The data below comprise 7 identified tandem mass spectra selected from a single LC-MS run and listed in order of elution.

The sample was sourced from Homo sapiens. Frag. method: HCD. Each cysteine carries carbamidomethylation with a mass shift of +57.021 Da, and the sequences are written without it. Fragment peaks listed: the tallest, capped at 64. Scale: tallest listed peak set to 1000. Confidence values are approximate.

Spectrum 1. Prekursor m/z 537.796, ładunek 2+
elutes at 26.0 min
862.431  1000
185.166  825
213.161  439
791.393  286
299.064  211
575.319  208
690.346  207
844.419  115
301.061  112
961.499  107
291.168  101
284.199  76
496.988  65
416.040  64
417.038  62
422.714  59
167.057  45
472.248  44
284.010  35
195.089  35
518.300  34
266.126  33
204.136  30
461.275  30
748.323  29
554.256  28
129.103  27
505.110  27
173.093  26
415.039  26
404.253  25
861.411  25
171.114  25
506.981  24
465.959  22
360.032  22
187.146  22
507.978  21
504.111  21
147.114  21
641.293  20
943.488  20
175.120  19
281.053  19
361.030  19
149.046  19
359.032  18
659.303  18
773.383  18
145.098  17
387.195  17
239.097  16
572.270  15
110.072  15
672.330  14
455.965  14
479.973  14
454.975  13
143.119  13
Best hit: IVATDGGGLSGK, secure, 99%
Bond coverage: 11 of 11 | Protein: Protocadherin beta-5 (PCDHB5, Q9Y5E4) | Residues: 318-329 | Protein's organism: Homo sapiens
Matched peaks:
862.431  1000 <y10>
185.166  825 <a2>
213.161  439 <b2>
791.393  286 <y9>
299.064  211 <unassigned>
575.319  208 <y7>
690.346  207 <y8>
844.419  115 <y10-H2O>
301.061  112 <unassigned>
961.499  107 <y11>
291.168  101 <y3>
284.199  76 <b3>
496.988  65 <unassigned>
416.040  64 <unassigned>
417.038  62 <unassigned>
422.714  59 <y10-H2O(2+)>
167.057  45 <unassigned>
472.248  44 <y11-H2O(2+)>
284.010  35 <unassigned>
195.089  35 <unassigned>
518.300  34 <y6>
266.126  33 <unassigned>
204.136  30 <y2>
461.275  30 <y5>
748.323  29 <unassigned>
554.256  28 <unassigned>
129.103  27 <y1-H2O>
505.110  27 <unassigned>
173.093  26 <AT internal>
415.039  26 <unassigned>
404.253  25 <y4>
861.411  25 <unassigned>
171.114  25 <VA internal>
506.981  24 <unassigned>
465.959  22 <unassigned>
360.032  22 <unassigned>
187.146  22 <unassigned>
507.978  21 <unassigned>
504.111  21 <unassigned>
147.114  21 <y1>
641.293  20 <unassigned>
943.488  20 <y11-H2O>
175.120  19 <unassigned>
281.053  19 <unassigned>
361.030  19 <unassigned>
149.046  19 <unassigned>
359.032  18 <unassigned>
659.303  18 <unassigned>
773.383  18 <y9-H2O>
145.098  17 <AT-CO internal>
387.195  17 <y9-H2O(2+)>
239.097  16 <unassigned>
572.270  15 <unassigned>
110.072  15 <unassigned>
672.330  14 <y8-H2O>
455.965  14 <unassigned>
479.973  14 <unassigned>
454.975  13 <unassigned>
143.119  13 <VA-CO internal>

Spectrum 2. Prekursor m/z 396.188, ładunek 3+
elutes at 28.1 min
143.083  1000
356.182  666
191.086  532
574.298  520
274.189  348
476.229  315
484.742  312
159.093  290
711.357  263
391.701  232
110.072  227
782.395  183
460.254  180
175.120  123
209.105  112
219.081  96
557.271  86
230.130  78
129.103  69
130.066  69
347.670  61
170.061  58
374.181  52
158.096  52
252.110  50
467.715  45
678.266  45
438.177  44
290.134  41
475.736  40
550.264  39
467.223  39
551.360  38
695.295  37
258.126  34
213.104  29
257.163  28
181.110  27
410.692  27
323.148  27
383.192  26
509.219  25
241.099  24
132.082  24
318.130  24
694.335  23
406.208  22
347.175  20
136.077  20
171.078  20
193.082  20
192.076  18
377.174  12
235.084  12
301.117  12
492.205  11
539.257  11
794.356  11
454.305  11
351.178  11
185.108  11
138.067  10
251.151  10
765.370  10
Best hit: SMWAHNGEVR, secure, 99%
Bond coverage: 8 of 9 | Protein: Protocadherin beta-5 (PCDHB5, Q9Y5E4) | Residues: 615-624 | Protein's organism: Homo sapiens
Matched peaks:
143.083  1000 <unassigned>
356.182  666 <y6(2+)>
191.086  532 <a2>
574.298  520 <y5>
274.189  348 <y2>
476.229  315 <y8-NH3(2+)>
484.742  312 <y8(2+)>
159.093  290 <imm(W)>
711.357  263 <y6>
391.701  232 <y7(2+)>
110.072  227 <imm(H)>
782.395  183 <y7>
460.254  180 <y4>
175.120  123 <y1>
209.105  112 <AH internal>
219.081  96 <b2>
557.271  86 <y5-NH3>
230.130  78 <WA-CO internal>
129.103  69 <unassigned>
130.066  69 <unassigned>
347.670  61 <y6-NH3(2+)>
170.061  58 <unassigned>
374.181  52 <unassigned>
158.096  52 <unassigned>
252.110  50 <HN internal>
467.715  45 <unassigned>
678.266  45 <unassigned>
438.177  44 <HNGE internal>
290.134  41 <MW-CO internal>
475.736  40 <y8-H2O(2+)>
550.264  39 <y9(2+)>
467.223  39 <unassigned>
551.360  38 <unassigned>
695.295  37 <unassigned>
258.126  34 <WA internal>
213.104  29 <unassigned>
257.163  28 <y2-NH3>
181.110  27 <AH-CO internal>
410.692  27 <unassigned>
323.148  27 <AHN internal>
383.192  26 <y7-NH3(2+)>
509.219  25 <unassigned>
241.099  24 <unassigned>
132.082  24 <unassigned>
318.130  24 <MW internal>
694.335  23 <y6-NH3>
406.208  22 <unassigned>
347.175  20 <y6-H2O(2+)>
136.077  20 <unassigned>
171.078  20 <unassigned>
193.082  20 <unassigned>
192.076  18 <unassigned>
377.174  12 <unassigned>
235.084  12 <unassigned>
301.117  12 <NGE internal>
492.205  11 <unassigned>
539.257  11 <unassigned>
794.356  11 <unassigned>
454.305  11 <unassigned>
351.178  11 <unassigned>
185.108  11 <unassigned>
138.067  10 <unassigned>
251.151  10 <unassigned>
765.370  10 <y7-NH3>

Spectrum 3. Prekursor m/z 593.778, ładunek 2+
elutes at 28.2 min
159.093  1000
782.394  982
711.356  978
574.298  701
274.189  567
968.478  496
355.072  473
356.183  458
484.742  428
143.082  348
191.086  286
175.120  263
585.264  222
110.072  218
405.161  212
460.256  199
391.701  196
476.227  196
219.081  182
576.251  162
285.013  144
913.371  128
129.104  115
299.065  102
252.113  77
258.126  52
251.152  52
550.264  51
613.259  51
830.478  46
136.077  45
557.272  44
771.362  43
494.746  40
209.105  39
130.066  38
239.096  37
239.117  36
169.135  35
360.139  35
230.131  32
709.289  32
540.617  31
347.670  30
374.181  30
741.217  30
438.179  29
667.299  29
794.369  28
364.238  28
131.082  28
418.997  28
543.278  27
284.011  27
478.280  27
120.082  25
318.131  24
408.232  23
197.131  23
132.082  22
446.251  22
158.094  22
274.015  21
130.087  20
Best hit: SMWAHNGEVR, secure, 99%
Bond coverage: 8 of 9 | Protein: Protocadherin beta-5 (PCDHB5, Q9Y5E4) | Residues: 615-624 | Protein's organism: Homo sapiens
Matched peaks:
159.093  1000 <imm(W)>
782.394  982 <y7>
711.356  978 <y6>
574.298  701 <y5>
274.189  567 <y2>
968.478  496 <y8>
355.072  473 <unassigned>
356.183  458 <y6(2+)>
484.742  428 <y8(2+)>
143.082  348 <unassigned>
191.086  286 <a2>
175.120  263 <y1>
585.264  222 <precursor-NH3(2+)>
110.072  218 <imm(H)>
405.161  212 <b3>
460.256  199 <y4>
391.701  196 <y7(2+)>
476.227  196 <y8-NH3(2+)>
219.081  182 <b2>
576.251  162 <unassigned>
285.013  144 <unassigned>
913.371  128 <b8>
129.104  115 <unassigned>
299.065  102 <unassigned>
252.113  77 <HN internal>
258.126  52 <WA internal>
251.152  52 <unassigned>
550.264  51 <y9(2+)>
613.259  51 <b5>
830.478  46 <unassigned>
136.077  45 <unassigned>
557.272  44 <y5-NH3>
771.362  43 <unassigned>
494.746  40 <unassigned>
209.105  39 <AH internal>
130.066  38 <unassigned>
239.096  37 <unassigned>
239.117  36 <unassigned>
169.135  35 <unassigned>
360.139  35 <unassigned>
230.131  32 <WA-CO internal>
709.289  32 <b6-H2O>
540.617  31 <unassigned>
347.670  30 <y6-NH3(2+)>
374.181  30 <unassigned>
741.217  30 <unassigned>
438.179  29 <HNGE internal>
667.299  29 <unassigned>
794.369  28 <unassigned>
364.238  28 <unassigned>
131.082  28 <unassigned>
418.997  28 <unassigned>
543.278  27 <unassigned>
284.011  27 <unassigned>
478.280  27 <unassigned>
120.082  25 <unassigned>
318.131  24 <MW internal>
408.232  23 <unassigned>
197.131  23 <unassigned>
132.082  22 <unassigned>
446.251  22 <unassigned>
158.094  22 <y1-NH3>
274.015  21 <unassigned>
130.087  20 <unassigned>

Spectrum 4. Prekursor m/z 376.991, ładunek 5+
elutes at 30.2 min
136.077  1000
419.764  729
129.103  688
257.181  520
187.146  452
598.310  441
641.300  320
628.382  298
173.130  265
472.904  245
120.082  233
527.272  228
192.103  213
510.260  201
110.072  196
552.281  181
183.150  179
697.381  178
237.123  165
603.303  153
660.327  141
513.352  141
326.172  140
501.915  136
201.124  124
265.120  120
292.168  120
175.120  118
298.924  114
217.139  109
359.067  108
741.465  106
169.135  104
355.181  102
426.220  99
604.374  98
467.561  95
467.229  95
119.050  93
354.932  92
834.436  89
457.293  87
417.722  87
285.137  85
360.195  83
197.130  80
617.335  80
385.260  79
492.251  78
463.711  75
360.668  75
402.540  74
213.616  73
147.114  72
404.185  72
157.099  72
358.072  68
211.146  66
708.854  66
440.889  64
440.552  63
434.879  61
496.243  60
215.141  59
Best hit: YTISPNSHFHVATHNR, secure, 99%
Bond coverage: 11 of 15 | Protein: Protocadherin beta-5 (PCDHB5, Q9Y5E4) | Residues: 170-185 | Protein's organism: Homo sapiens
Matched peaks:
136.077  1000 <imm(Y)>
419.764  729 <unassigned>
129.103  688 <unassigned>
257.181  520 <unassigned>
187.146  452 <unassigned>
598.310  441 <y5>
641.300  320 <unassigned>
628.382  298 <unassigned>
173.130  265 <unassigned>
472.904  245 <y12(3+)>
120.082  233 <imm(F)>
527.272  228 <y4>
192.103  213 <unassigned>
510.260  201 <unassigned>
110.072  196 <imm(H)>
552.281  181 <unassigned>
183.150  179 <unassigned>
697.381  178 <y6>
237.123  165 <a2>
603.303  153 <y10(2+)>
660.327  141 <y11(2+)>
513.352  141 <unassigned>
326.172  140 <unassigned>
501.915  136 <y13(3+)>
201.124  124 <unassigned>
265.120  120 <b2>
292.168  120 <unassigned>
175.120  118 <y1>
298.924  114 <unassigned>
217.139  109 <unassigned>
359.067  108 <unassigned>
741.465  106 <unassigned>
169.135  104 <unassigned>
355.181  102 <unassigned>
426.220  99 <y3>
604.374  98 <unassigned>
467.561  95 <unassigned>
467.229  95 <unassigned>
119.050  93 <unassigned>
354.932  92 <unassigned>
834.436  89 <y7>
457.293  87 <unassigned>
417.722  87 <y7(2+)>
285.137  85 <unassigned>
360.195  83 <b3-H2O>
197.130  80 <unassigned>
617.335  80 <unassigned>
385.260  79 <unassigned>
492.251  78 <unassigned>
463.711  75 <unassigned>
360.668  75 <unassigned>
402.540  74 <y10(3+)>
213.616  73 <y3(2+)>
147.114  72 <unassigned>
404.185  72 <unassigned>
157.099  72 <unassigned>
358.072  68 <unassigned>
211.146  66 <unassigned>
708.854  66 <y12(2+)>
440.889  64 <y11(3+) isotope>
440.552  63 <y11(3+)>
434.879  61 <unassigned>
496.243  60 <unassigned>
215.141  59 <unassigned>

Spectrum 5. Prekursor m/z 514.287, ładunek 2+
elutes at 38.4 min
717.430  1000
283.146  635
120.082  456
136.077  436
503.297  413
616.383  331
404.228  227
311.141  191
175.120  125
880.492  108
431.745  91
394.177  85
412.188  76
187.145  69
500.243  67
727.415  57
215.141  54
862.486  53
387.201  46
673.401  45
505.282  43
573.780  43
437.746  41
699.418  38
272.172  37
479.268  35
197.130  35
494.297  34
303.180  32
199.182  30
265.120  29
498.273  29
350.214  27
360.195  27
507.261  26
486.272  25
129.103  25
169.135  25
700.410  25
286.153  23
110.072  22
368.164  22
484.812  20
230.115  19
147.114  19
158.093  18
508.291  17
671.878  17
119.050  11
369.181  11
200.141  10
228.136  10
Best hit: FYTLVTQR, secure, 99%
Bond coverage: 7 of 7 | Protein: Protocadherin beta-5 (PCDHB5, Q9Y5E4) | Residues: 399-406 | Protein's organism: Homo sapiens
Matched peaks:
717.430  1000 <y6>
283.146  635 <a2>
120.082  456 <imm(F)>
136.077  436 <imm(Y)>
503.297  413 <y4>
616.383  331 <y5>
404.228  227 <y3>
311.141  191 <b2>
175.120  125 <y1>
880.492  108 <y7>
431.745  91 <y7-H2O(2+)>
394.177  85 <b3-H2O>
412.188  76 <b3>
187.145  69 <TL-CO internal>
500.243  67 <unassigned>
727.415  57 <unassigned>
215.141  54 <TL internal>
862.486  53 <y7-H2O>
387.201  46 <y3-NH3>
673.401  45 <unassigned>
505.282  43 <precursor-H2O(2+)>
573.780  43 <unassigned>
437.746  41 <unassigned>
699.418  38 <y6-H2O>
272.172  37 <unassigned>
479.268  35 <unassigned>
197.130  35 <TL-H2O internal>
494.297  34 <unassigned>
303.180  32 <y2>
199.182  30 <unassigned>
265.120  29 <YT internal>
498.273  29 <unassigned>
350.214  27 <y6-H2O(2+)>
360.195  27 <unassigned>
507.261  26 <b4-H2O>
486.272  25 <y4-NH3>
129.103  25 <unassigned>
169.135  25 <unassigned>
700.410  25 <y6-NH3>
286.153  23 <y2-NH3>
110.072  22 <unassigned>
368.164  22 <unassigned>
484.812  20 <unassigned>
230.115  19 <TQ internal>
147.114  19 <unassigned>
158.093  18 <y1-NH3>
508.291  17 <unassigned>
671.878  17 <unassigned>
119.050  11 <unassigned>
369.181  11 <unassigned>
200.141  10 <unassigned>
228.136  10 <unassigned>

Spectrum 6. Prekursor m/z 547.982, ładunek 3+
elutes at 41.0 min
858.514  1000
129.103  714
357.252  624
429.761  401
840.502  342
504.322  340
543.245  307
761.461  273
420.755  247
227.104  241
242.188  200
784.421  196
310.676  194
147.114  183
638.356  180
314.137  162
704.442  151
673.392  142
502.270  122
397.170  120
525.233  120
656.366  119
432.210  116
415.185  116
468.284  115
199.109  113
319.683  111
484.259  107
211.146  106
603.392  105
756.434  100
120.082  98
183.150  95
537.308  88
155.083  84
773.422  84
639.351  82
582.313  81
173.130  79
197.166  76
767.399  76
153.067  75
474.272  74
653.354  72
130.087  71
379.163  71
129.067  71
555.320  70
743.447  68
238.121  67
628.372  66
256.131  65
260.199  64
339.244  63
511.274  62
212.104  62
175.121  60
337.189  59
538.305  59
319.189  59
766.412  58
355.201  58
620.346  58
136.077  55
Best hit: KIPESTQPGTVFPLK, secure, 99%
Bond coverage: 13 of 14 | Protein: Protocadherin beta-5 (PCDHB5, Q9Y5E4) | Residues: 141-155 | Protein's organism: Homo sapiens
Matched peaks:
858.514  1000 <y8>
129.103  714 <y1-H2O>
357.252  624 <y3>
429.761  401 <y8(2+)>
840.502  342 <y8-H2O>
504.322  340 <y4>
543.245  307 <PESTQ internal>
761.461  273 <y7>
420.755  247 <y8-H2O(2+)>
227.104  241 <PE internal>
242.188  200 <b2>
784.421  196 <b7>
310.676  194 <unassigned>
147.114  183 <y1>
638.356  180 <b6-H2O>
314.137  162 <PES internal>
704.442  151 <y6>
673.392  142 <unassigned>
502.270  122 <PGTVF internal>
397.170  120 <unassigned>
525.233  120 <unassigned>
656.366  119 <b6>
432.210  116 <unassigned>
415.185  116 <PEST internal>
468.284  115 <b4>
199.109  113 <PE-CO internal>
319.683  111 <b6-H2O(2+)>
484.259  107 <unassigned>
211.146  106 <IP internal>
603.392  105 <y5>
756.434  100 <a7>
120.082  98 <imm(F)>
183.150  95 <IP-CO internal>
537.308  88 <b5-H2O>
155.083  84 <PG internal>
773.422  84 <unassigned>
639.351  82 <unassigned>
582.313  81 <unassigned>
173.130  79 <unassigned>
197.166  76 <unassigned>
767.399  76 <b7-NH3>
153.067  75 <unassigned>
474.272  74 <unassigned>
653.354  72 <unassigned>
130.087  71 <y1-NH3>
379.163  71 <unassigned>
129.067  71 <unassigned>
555.320  70 <b5>
743.447  68 <y7-H2O>
238.121  67 <PGT-H2O internal>
628.372  66 <a6>
256.131  65 <PGT internal>
260.199  64 <y2>
339.244  63 <b3>
511.274  62 <b10-H2O(2+)>
212.104  62 <unassigned>
175.121  60 <unassigned>
337.189  59 <unassigned>
538.305  59 <unassigned>
319.189  59 <unassigned>
766.412  58 <b7-H2O>
355.201  58 <PGTV internal>
620.346  58 <unassigned>
136.077  55 <unassigned>

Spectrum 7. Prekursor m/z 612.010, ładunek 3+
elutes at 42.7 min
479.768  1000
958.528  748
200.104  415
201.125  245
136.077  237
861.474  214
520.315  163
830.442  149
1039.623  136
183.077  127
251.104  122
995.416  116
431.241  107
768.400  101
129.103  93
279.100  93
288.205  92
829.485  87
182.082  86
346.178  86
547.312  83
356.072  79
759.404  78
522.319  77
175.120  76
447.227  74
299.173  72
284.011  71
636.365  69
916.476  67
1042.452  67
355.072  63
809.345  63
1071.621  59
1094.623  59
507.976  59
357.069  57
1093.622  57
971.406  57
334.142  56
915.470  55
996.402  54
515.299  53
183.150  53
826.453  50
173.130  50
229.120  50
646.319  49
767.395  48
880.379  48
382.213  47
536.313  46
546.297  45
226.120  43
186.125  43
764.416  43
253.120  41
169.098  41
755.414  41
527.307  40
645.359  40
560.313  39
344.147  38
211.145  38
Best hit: AQVTYSLLPPQNPHLR, secure, 99%
Bond coverage: 10 of 15 | Protein: Protocadherin beta-5 (PCDHB5, Q9Y5E4) | Residues: 483-498 | Protein's organism: Homo sapiens
Matched peaks:
479.768  1000 <y8(2+)>
958.528  748 <y8>
200.104  415 <b2>
201.125  245 <VT internal>
136.077  237 <imm(Y)>
861.474  214 <y7>
520.315  163 <unassigned>
830.442  149 <unassigned>
1039.623  136 <unassigned>
183.077  127 <b2-NH3>
251.104  122 <YS internal>
995.416  116 <unassigned>
431.241  107 <y7(2+)>
768.400  101 <unassigned>
129.103  93 <unassigned>
279.100  93 <unassigned>
288.205  92 <y2>
829.485  87 <unassigned>
182.082  86 <unassigned>
346.178  86 <unassigned>
547.312  83 <unassigned>
356.072  79 <unassigned>
759.404  78 <unassigned>
522.319  77 <y4>
175.120  76 <y1>
447.227  74 <unassigned>
299.173  72 <b3>
284.011  71 <unassigned>
636.365  69 <y5>
916.476  67 <unassigned>
1042.452  67 <unassigned>
355.072  63 <unassigned>
809.345  63 <unassigned>
1071.621  59 <y9>
1094.623  59 <unassigned>
507.976  59 <unassigned>
357.069  57 <unassigned>
1093.622  57 <unassigned>
971.406  57 <unassigned>
334.142  56 <unassigned>
915.470  55 <unassigned>
996.402  54 <unassigned>
515.299  53 <unassigned>
183.150  53 <LP-CO internal>
826.453  50 <unassigned>
173.130  50 <VT-CO internal>
229.120  50 <unassigned>
646.319  49 <unassigned>
767.395  48 <unassigned>
880.379  48 <unassigned>
382.213  47 <b4-H2O>
536.313  46 <y9(2+)>
546.297  45 <unassigned>
226.120  43 <PQ internal>
186.125  43 <unassigned>
764.416  43 <y6>
253.120  41 <unassigned>
169.098  41 <unassigned>
755.414  41 <unassigned>
527.307  40 <unassigned>
645.359  40 <unassigned>
560.313  39 <unassigned>
344.147  38 <unassigned>
211.145  38 <LP internal>